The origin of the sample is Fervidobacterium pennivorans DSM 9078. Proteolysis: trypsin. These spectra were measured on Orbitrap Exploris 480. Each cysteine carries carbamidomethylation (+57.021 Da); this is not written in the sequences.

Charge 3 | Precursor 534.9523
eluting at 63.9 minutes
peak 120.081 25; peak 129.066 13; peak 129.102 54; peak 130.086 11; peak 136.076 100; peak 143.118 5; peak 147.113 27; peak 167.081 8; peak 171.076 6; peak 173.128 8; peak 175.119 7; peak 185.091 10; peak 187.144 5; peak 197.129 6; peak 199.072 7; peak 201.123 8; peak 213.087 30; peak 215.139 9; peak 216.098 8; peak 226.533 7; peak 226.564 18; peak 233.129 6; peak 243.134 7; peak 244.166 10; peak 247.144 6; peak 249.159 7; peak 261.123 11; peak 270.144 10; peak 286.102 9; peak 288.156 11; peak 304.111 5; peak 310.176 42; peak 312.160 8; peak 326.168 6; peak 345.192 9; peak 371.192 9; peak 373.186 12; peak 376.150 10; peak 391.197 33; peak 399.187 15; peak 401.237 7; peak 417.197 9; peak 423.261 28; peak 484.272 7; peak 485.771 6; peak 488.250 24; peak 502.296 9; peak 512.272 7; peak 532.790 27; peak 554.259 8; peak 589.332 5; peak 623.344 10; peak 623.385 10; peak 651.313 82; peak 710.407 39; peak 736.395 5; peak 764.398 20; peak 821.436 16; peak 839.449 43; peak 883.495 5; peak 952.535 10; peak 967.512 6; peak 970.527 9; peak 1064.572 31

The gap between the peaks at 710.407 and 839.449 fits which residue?
The spacing of 129.042 matches glutamate (E), whose residue mass is 129.043.

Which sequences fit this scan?
KFDPYIESSIIYK (0.99)

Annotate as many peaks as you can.
immonium F 120.081, y1-H2O 129.102, y1-NH3 130.086, immonium Y 136.076, y1 147.113, internal SI-CO 173.128, internal DP-CO 185.091, internal SI 201.123, internal DP 213.087, internal IE-CO 215.139, internal PY-CO 233.129, internal IE 243.134, internal PY 261.123, internal SSI-H2O 270.144, internal SSI 288.156, y2 310.176, b3-H2O 373.186, internal DPY 376.150, b3 391.197, internal SSII 401.237, internal IESS 417.197, y3 423.261, b4 488.250, b5 651.313, y6 710.407, b6 764.398, y7-H2O 821.436, y7 839.449, y8 952.535

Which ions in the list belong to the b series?
b3, b4, b5 and b6.

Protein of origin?
FAD:protein FMN transferase (Ferpe_1092, H9UCF4), residues 81 to 93.

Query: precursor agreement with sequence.
+0.6 ppm, based on a calculated m/z of 534.9520.

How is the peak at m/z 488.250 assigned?
Peak m/z 488.250 -> b4: the first 4 residues (KFDP), charge 1+.